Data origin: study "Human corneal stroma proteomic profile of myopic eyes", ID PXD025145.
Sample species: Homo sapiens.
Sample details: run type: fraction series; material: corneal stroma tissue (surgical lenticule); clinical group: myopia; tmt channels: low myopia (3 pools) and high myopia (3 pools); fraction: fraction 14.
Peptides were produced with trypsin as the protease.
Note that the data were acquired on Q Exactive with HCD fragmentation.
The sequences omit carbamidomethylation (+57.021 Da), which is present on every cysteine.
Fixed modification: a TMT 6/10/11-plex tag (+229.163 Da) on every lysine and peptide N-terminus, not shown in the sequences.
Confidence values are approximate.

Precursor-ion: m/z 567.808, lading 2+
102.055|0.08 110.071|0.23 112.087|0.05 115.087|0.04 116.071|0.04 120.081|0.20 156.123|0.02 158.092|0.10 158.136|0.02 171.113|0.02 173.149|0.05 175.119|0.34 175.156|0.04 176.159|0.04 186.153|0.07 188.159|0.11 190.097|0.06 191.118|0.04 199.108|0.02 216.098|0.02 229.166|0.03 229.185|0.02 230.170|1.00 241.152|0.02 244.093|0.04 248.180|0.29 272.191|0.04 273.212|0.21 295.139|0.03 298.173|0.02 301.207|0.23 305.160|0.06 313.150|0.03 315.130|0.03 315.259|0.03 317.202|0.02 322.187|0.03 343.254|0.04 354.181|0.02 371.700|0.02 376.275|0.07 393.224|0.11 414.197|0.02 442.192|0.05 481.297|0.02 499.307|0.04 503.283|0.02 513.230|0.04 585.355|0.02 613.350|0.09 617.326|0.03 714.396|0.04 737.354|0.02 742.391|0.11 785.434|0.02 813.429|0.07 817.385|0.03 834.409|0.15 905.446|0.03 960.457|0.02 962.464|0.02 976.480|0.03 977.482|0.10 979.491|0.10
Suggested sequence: APTNEAFR - 99%
Theoretical neutral mass: 1133.6032 Da; Matched intensity: 63%; Cleavages seen: 7 of 7; From protein: Transforming growth factor-beta-induced protein ig-h3 (TGFBI, Q15582); Residues: 541-548; Organism: Homo sapiens; Observed mass: 1133.601 Da; Order not shown by the fragments: none
Ions assigned:
y1 175.119
y2 322.187
y3 393.224
y6 737.354
y7 834.409
b1 301.207
b3 499.307
b4 613.350
b5 742.391
b6 813.429
y1-NH3 158.092
y2-NH3 305.160
y7-NH3 817.385
b3-H2O 481.297
a1 273.212
a4 585.355
a5 714.396
a6 785.434
internal PTN-H2O 295.139
internal PTN 313.150
internal NEA 315.130
internal PTNE 442.192
internal PTNEA 513.230
immonium E 102.055
immonium R-NH3 112.087
immonium F 120.081
cleaved tag 230.170